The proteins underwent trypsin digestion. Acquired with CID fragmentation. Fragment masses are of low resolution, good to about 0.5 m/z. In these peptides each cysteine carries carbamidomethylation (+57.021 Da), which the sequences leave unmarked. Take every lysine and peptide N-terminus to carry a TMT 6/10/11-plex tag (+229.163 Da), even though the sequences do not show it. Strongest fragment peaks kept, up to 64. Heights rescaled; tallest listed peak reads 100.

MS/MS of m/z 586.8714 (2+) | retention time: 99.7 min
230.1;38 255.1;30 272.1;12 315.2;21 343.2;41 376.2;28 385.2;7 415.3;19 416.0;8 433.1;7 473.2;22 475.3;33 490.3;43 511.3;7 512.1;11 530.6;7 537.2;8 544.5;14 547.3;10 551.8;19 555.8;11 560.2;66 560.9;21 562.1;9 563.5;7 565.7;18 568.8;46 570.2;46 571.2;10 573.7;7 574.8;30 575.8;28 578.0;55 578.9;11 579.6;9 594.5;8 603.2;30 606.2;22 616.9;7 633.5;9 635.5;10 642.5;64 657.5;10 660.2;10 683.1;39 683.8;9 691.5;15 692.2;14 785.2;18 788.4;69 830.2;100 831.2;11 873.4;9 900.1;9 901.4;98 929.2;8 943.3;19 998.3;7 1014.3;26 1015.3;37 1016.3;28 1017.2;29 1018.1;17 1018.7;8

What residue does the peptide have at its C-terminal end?
Arginine, written R.

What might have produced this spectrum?
LFIGQIPR (firm, 99%)

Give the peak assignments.
y2: 272.1
a1: 315.2
b1: 343.2
y3: 385.2
b2: 490.3
y5: 570.2
y5 isotope: 571.2
prec-H2O++: 578.0
b3: 603.2
b4: 660.2
y6: 683.1
b5: 788.4
y7: 830.2
y7 isotope: 831.2
b6: 901.4
b7: 998.3

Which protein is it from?
CUGBP Elav-like family member 4 (Celf4, Q7TSY6), residues 56 to 63.

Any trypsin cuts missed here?
No, none.

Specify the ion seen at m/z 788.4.
The peak at m/z 788.4 is b5: the first 5 residues (LFIGQ), charge 1+.